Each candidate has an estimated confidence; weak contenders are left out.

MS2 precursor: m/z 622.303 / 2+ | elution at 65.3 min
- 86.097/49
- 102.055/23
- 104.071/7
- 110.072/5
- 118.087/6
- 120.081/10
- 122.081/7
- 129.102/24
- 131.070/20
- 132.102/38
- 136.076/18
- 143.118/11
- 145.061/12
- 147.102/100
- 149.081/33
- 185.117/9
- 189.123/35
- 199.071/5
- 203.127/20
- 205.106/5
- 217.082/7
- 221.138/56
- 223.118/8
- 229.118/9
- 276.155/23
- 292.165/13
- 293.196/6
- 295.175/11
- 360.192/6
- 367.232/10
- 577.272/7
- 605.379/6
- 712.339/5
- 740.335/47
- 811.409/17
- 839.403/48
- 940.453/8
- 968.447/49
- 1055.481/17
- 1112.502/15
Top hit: REFSGYVESGL, 0.99
Modified residues: none | Formula: C55H82N14O19 | Theoretical neutral mass: 1242.5881 Da | Intensity explained: 55% | Cleavages seen: 6 of 10 | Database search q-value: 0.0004 | Protein: Annexin A7 (ANXA7, P20073) | Precursor neutral mass: 1242.591 Da | Order not shown by the fragments: R1-G5
Fragment assignments:
132.102: y1
189.123: y2
276.155: y3
577.272: b5
740.335: b6
839.403: b7
968.447: b8
1055.481: b9
1112.502: b10
712.339: a6
811.409: a7
940.453: a8
145.061: int(SG)
199.071: int(ES-18)
217.082: int(ES)
229.118: int(VE)
86.097: immonium L/I
102.055: immonium E
120.081: immonium F
136.076: immonium Y

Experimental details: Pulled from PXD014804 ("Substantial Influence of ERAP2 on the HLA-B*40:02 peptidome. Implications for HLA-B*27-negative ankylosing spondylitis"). Sample organism: Homo sapiens. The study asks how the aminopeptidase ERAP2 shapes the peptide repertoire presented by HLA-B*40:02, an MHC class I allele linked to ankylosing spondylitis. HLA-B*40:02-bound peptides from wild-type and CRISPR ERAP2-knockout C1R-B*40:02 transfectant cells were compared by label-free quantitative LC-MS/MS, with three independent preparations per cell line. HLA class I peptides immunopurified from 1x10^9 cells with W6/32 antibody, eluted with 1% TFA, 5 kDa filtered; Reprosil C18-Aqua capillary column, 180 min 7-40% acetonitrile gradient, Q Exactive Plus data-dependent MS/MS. Sample conditions: strain: HMy2.C1R transfected with HLA-B*40:02; material: B lymphoblastoid cells; extract: HLA class I-bound peptides (W6/32 immunoaffinity, acid elution). No protease digestion was performed before the peptides were measured. Precursor fragmentation: HCD.